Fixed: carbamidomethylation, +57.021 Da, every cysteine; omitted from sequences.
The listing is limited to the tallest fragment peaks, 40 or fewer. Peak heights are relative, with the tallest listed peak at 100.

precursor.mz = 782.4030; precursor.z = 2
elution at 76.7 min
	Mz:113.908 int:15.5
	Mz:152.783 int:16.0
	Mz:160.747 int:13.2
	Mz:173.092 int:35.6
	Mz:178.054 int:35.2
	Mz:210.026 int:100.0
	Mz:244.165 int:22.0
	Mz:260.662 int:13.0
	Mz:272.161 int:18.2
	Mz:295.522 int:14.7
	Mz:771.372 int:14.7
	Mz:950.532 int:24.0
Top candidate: TAVVAANHMVYYPK
Estimated confidence: 0.60
Other candidates: none of these (prob. 0.40)
Measured neutral mass: 1562.791 Da
Identified fragments: [(244.165, "y2"), (173.092, "b2"), (272.161, "b3")]

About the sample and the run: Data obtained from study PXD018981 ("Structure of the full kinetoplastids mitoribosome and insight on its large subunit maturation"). Organisms in this study: Leishmania tarentolae and Trypanosoma cruzi cruzi. The proteins were cleaved with trypsin. These spectra were measured on Q Exactive.